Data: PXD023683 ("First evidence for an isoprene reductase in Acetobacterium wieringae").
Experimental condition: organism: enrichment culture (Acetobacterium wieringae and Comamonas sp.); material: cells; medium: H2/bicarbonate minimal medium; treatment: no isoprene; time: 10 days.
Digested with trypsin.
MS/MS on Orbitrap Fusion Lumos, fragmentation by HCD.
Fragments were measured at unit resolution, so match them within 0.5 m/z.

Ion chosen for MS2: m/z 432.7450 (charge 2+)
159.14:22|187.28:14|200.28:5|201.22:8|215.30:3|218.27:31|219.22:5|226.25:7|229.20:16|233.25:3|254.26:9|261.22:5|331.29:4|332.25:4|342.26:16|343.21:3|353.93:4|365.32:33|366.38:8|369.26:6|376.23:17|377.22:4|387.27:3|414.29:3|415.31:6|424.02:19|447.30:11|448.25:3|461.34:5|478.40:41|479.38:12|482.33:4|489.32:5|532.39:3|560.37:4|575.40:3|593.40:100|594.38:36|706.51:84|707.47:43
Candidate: GTLDLFAK (confident, 99%)
Modifications: none | Calculated mass: 863.4753 Da | Explained intensity: 78% | Backbone bonds with an ion: 5 of 7 | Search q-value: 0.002 | Precursor neutral mass: 863.475 Da | Residues the ladder does not order: G1-T2, A7-K8
Explained peaks:
  218.27 y2
  365.32 y3
  478.40 y4
  593.40 y5
  706.51 y6
  353.93 y6^2
  159.14 b2
  387.27 b4
  200.28 y2-H2O
  201.22 y2-NH3
  461.34 y4-NH3
  575.40 y5-H2O
  254.26 b3-H2O
  369.26 b4-H2O
  482.33 b5-H2O
  424.02 prec-H2O^2
  366.38 y3 M+1
  479.38 y4 M+1
  594.38 y5 M+1
  707.47 y6 M+1